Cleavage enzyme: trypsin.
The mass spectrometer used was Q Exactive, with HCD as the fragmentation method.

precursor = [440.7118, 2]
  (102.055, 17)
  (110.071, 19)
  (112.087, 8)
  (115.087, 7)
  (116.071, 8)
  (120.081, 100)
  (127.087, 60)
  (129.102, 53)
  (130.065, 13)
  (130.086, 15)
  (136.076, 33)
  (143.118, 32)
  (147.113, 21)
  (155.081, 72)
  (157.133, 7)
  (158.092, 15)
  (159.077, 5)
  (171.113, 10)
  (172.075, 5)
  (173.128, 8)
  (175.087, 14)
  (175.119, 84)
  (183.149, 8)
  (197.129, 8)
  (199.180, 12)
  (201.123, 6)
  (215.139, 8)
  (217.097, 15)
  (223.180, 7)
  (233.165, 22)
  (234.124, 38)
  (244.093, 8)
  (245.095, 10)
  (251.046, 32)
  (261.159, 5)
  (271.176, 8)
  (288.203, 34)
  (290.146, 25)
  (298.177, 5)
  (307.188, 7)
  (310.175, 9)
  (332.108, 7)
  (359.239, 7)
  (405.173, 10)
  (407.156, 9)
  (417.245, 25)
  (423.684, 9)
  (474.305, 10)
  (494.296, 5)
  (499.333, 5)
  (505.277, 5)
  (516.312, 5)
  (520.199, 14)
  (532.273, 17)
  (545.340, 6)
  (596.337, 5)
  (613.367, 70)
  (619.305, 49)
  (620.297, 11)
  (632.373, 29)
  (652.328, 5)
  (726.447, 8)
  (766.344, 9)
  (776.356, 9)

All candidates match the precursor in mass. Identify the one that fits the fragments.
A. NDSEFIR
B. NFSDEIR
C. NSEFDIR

Option B: NFSDEIR.

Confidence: 0.99
Identified fragments:
- y(1) +R, 175.12
- y(2) +I, 288.20
- y(3) +E, 417.25
- y(4) +D, 532.27
- y(5) +S, 619.31
- y(1)-17, 158.09
- y(2)-17, 271.18
- b(2)-17, 245.10
- a(2), 234.12
- SDE internal, 332.11
- immonium E, 102.06
- immonium R-17, 112.09
- immonium F, 120.08